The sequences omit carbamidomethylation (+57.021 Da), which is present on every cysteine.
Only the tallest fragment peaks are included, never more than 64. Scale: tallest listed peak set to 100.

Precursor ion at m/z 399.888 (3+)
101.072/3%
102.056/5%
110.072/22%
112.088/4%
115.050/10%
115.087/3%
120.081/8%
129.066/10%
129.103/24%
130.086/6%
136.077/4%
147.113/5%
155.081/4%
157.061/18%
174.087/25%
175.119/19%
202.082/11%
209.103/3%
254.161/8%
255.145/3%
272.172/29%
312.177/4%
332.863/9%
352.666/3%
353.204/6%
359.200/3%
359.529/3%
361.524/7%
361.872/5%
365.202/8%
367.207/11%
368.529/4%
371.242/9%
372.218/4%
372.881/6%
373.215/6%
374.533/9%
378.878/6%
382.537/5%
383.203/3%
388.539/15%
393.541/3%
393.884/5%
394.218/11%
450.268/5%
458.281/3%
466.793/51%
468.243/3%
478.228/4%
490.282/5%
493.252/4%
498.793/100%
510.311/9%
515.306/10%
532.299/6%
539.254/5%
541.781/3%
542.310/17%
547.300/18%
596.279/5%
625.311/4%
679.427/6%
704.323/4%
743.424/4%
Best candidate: NSPRPM(ox)KVPR (99%)
Formula: C50H88N18O14S; Monoisotopic mass: 1196.6448 Da; Matched intensity: 52%; Bond coverage: 7 of 9; Protein: Mitogen-activated protein kinase kinase kinase 4 (MAP3K4, Q9Y6R4); Position in protein: 1147-1156; Organism: Homo sapiens; Stretches of unproven order: P5-K7
Assigned peaks:
  498.79 y8++
  466.79 y8-CH4SO++
  272.17 y2
  174.09 a2
  175.12 y1
  542.31 y9++
  202.08 b2
  394.22 precursor-NH3+++
  332.86 y8+++
  371.24 y3
  510.31 y9-CH4SO++
  254.16 y2-H2O
  679.43 y6-CH4SO
  490.28 y8-NH3++
  393.88 precursor-H2O+++
  450.27 y7++
  743.42 y6
  372.22 y6++
  112.09 Imm-R-NH3
  255.15 y2-NH3

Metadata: Organism of origin: Homo sapiens. Sample details: material: cultured breast cancer cells. For digestion, trypsin was used. The spectra were recorded with HCD fragmentation.